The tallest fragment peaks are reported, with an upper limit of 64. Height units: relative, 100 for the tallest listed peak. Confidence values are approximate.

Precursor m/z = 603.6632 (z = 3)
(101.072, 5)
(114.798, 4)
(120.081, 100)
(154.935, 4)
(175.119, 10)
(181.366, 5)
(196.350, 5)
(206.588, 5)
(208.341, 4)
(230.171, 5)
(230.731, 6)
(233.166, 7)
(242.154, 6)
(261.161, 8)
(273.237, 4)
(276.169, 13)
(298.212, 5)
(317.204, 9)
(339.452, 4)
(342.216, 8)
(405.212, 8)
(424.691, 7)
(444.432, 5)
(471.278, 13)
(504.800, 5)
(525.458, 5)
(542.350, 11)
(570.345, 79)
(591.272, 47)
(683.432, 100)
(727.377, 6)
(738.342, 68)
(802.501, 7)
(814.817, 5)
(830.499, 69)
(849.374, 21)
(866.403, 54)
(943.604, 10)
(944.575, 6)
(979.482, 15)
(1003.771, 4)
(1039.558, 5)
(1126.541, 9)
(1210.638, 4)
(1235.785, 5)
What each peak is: 175.119 [y1], 276.169 [y2], 405.212 [y3], 591.272 [y5], 738.342 [y6], 866.403 [y7], 979.482 [y8], 1126.541 [y9], 317.204 [b1], 471.278 [b3], 570.345 [b4], 683.432 [b5], 830.499 [b6], 849.374 [y7-17], 542.350 [a4], 802.501 [a6], 233.166 [int LF-28], 261.161 [int LF], 101.072 [Q immonium], 120.081 [F immonium], 230.171 [cleaved tag]
First choice: [TMT6plex]-SPGVLFLQFGEETR (confidence 99%)
Elemental formula: C80[13C]4H130N19[15N]O24
Monoisotopic mass: 1807.9671 Da
Precursor error: +0.3 ppm
Share of listed intensity explained: 84%
Bond coverage: 11 of 13
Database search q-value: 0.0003
Protein match: SRC kinase signaling inhibitor 1 (Srcin1, Q9QWI6)
Observed mass: 1807.968 Da

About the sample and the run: Taxon: Mus musculus. The sample: material: brain myelin; mixed conditions: wild type and FA2H knockout at 6, 13 and 17 months. Proteins were subjected to digestion with trypsin. MS/MS acquired on LTQ Orbitrap Velos. These are deconvoluted peaks, so an ion of higher charge, the precursor included, can appear at its 1+ m/z.